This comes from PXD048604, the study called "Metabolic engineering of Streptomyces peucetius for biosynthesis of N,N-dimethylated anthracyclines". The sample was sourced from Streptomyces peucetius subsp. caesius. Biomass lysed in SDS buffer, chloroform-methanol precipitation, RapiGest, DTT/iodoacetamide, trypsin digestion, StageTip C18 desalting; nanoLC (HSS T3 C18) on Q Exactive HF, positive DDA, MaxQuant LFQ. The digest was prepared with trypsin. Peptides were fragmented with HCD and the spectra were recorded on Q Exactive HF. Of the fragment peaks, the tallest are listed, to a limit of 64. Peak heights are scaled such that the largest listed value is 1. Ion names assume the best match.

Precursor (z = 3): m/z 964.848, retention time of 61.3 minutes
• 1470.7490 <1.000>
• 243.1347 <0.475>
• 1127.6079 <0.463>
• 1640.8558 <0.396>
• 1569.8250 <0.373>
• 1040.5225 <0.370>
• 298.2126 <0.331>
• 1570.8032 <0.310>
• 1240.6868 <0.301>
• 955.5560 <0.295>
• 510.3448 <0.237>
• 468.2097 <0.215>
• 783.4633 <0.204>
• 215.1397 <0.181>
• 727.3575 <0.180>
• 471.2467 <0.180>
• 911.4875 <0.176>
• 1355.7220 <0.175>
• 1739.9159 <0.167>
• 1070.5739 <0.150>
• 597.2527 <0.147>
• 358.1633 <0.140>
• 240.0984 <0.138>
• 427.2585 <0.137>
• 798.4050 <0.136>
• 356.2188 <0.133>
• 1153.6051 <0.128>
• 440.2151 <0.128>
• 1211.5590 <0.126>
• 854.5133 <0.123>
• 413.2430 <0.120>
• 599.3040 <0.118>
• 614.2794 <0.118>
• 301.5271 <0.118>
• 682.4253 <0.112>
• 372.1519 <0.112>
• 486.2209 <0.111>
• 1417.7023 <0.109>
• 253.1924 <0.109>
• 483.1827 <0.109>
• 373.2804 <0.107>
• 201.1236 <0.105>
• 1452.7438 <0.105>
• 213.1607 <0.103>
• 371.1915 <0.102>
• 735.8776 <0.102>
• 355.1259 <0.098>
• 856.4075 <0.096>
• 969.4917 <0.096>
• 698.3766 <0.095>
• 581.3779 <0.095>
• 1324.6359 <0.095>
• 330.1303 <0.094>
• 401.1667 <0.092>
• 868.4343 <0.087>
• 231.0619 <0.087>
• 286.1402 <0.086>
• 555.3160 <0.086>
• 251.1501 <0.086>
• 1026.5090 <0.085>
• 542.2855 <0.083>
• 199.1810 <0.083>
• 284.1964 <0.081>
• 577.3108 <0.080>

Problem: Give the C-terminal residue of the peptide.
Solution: Lysine, written K.

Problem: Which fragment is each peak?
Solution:
373.2804  y3
510.3448  y4
581.3779  y5
682.4253  y6
783.4633  y7
854.5133  y8
955.5560  y9
1070.5739  y10
1127.6079  y11
1240.6868  y12
1355.7220  y13
1470.7490  y14
735.8776  y14^2
1569.8250  y15
1640.8558  y16
1739.9159  y17
298.2126  b3
427.2585  b4
555.3160  b5
798.4050  b8
911.4875  b9
1040.5225  b10
1153.6051  b11
1452.7438  y14-18
727.3575  y14-17^2
213.1607  int(IV)
215.1397  int(LE-28)
231.0619  int(N(deam)D)
243.1347  int(LE)
251.1501  int(HL)
284.1964  int(IVA)
286.1402  int(AVN(deam))
330.1303  int(VN(deam)D)
356.2188  int(LLE)
358.1633  int(DIE)
371.1915  int(LEQ)
372.1519  int(QGAD)
401.1667  int(AVN(deam)D)
413.2430  int(EIVA)
471.2467  int(DIEI)

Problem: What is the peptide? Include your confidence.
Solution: {"ALLEQGADIEIVAVN(deam)DLGDTATTAHLLK": "very strong, 99%"}

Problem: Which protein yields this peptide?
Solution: Type I glyceraldehyde-3-phosphate dehydrogenase (gap, A0ABY6I3E6), residues 20 to 47.

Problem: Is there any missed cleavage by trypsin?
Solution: No missed sites.

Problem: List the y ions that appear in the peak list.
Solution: y3, y4, y5, y6, y7, y8, y9, y10, y11, y12, y13, y14, y15, y16 and y17.